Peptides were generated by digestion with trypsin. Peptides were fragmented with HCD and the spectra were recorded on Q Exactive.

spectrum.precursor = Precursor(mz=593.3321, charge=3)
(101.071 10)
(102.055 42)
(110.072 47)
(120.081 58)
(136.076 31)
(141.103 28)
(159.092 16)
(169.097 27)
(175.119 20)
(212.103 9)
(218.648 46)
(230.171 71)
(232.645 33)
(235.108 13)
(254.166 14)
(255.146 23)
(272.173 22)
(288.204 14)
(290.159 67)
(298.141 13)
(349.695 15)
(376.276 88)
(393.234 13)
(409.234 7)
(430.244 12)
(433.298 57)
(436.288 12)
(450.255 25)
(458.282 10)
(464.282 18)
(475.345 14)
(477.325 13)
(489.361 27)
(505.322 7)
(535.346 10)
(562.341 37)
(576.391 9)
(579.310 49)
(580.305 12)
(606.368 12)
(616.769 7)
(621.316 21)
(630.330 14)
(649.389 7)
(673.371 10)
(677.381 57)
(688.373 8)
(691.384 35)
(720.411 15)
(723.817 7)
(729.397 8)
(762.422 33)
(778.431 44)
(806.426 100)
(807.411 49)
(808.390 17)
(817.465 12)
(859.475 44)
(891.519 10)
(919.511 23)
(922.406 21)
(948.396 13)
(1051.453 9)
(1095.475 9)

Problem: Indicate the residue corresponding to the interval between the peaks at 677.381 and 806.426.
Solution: The gap equals 129.045 and corresponds to glutamate (E), which has a residue mass of 129.043.

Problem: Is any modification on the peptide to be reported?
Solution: Yes. Mods: a TMT 6/10/11-plex tag on the N-terminus and a TMT 6/10/11-plex tag on K12.

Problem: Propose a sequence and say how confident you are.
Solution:
  (+229.16)-YGLNELPAEEGK(+229.16): 99%

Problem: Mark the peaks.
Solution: b5 = 806.426, y1 = 376.276, tag ion = 230.171, y2 = 433.298, b4 = 677.381, y6 = 859.475, a5 = 778.431, imm(E) = 102.055, y3 = 562.341, y4 = 691.384, y5 = 762.422, imm(Y) = 136.076, b2 = 450.255, b6 = 919.511, b1 = 393.234, int(PAE) = 298.141, y6(2+) = 430.244, a3 = 535.346, y4-H2O = 673.371, a6 = 891.519, a4 = 649.389